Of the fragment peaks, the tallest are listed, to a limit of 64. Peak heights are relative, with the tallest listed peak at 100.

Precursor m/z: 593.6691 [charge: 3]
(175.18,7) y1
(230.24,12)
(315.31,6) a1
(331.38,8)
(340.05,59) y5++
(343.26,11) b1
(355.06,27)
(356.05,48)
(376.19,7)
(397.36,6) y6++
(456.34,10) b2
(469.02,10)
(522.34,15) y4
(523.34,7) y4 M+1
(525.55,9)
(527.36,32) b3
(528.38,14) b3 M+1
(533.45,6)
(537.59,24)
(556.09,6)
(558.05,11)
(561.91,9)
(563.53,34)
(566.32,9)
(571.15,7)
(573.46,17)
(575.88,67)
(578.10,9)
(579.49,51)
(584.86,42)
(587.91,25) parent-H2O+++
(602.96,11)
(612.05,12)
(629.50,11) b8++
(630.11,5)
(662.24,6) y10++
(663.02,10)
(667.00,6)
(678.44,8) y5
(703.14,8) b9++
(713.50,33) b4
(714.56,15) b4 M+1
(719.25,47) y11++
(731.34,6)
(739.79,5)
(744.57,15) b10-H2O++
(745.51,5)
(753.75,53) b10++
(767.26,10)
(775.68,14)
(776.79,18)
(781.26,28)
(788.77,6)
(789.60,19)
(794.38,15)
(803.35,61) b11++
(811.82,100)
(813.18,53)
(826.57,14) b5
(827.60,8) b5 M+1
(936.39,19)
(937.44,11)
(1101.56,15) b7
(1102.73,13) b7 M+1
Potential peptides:
- (tmt)-ILAWLC(cam)DRFTVR, probability 99%
Molecular formula: C79[13C]4H132N21[15N]O19S
Precursor mass error: -0.5 ppm
Matched intensity: 39%
Backbone bonds with an ion: 11 of 11
Protein match: Asparagine--tRNA ligase, cytoplasmic (DED81, P38707)
Location: 529-540
Precursor neutral mass: 1777.985 Da

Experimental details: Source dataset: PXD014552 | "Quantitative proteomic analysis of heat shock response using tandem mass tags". Source organism: Saccharomyces cerevisiae. The sample: run type: fraction series; method: TMT 2-plex, multinotch SPS-MS3, Orbitrap Fusion; fraction: super-fraction 12. MS2 resolution: low (0.5 m/z tolerance).